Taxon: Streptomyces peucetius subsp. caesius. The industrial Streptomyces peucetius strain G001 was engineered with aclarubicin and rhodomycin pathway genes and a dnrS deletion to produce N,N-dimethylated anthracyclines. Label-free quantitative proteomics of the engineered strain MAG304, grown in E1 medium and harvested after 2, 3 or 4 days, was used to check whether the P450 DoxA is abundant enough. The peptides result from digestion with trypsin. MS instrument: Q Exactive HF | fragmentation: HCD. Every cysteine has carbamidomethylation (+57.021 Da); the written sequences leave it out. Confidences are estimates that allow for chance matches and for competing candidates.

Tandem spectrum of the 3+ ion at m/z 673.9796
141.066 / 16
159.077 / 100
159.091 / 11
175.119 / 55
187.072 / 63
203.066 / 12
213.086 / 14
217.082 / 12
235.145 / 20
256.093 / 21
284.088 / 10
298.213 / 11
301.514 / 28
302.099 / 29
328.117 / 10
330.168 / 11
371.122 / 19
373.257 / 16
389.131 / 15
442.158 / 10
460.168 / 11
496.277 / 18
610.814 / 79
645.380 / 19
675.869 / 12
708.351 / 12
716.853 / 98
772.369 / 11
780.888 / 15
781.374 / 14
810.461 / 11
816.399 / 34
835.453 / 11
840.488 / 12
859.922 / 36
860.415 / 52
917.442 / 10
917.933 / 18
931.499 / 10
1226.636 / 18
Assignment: DADSAQPDGGDRWFEVVR
Certainty: near certain, 99%
Other candidates: -
Mods: none
Theoretical neutral mass: 2018.9082 Da
Matched intensity: 73%
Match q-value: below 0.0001
Protein match: Penicillin acylase family protein (OGH68_15010, A0ABY6I9K5)
Position in protein: 735-752
Species: Streptomyces peucetius
Neutral mass: 2018.917 Da
Order not fixed by the main ion series: D1-A2, P7-D8, G9-D11, W13-E15
Peaks accounted for: 159.077: a2, 159.091: W immonium, 175.119: y1, 187.072: b2, 203.066: int. DS, 213.086: int. PD, 284.088: b3-H2O, 302.099: b3, 371.122: b4-H2O, 373.257: y3, 389.131: b4, 442.158: b5-H2O, 460.168: b5, 496.277: y7++, 610.814: y10++, 716.853: y12++, 772.369: y13-NH3++, 780.888: y13++, 816.399: y14++, 835.453: y6, 859.922: y15++, 860.415: y15++ 13C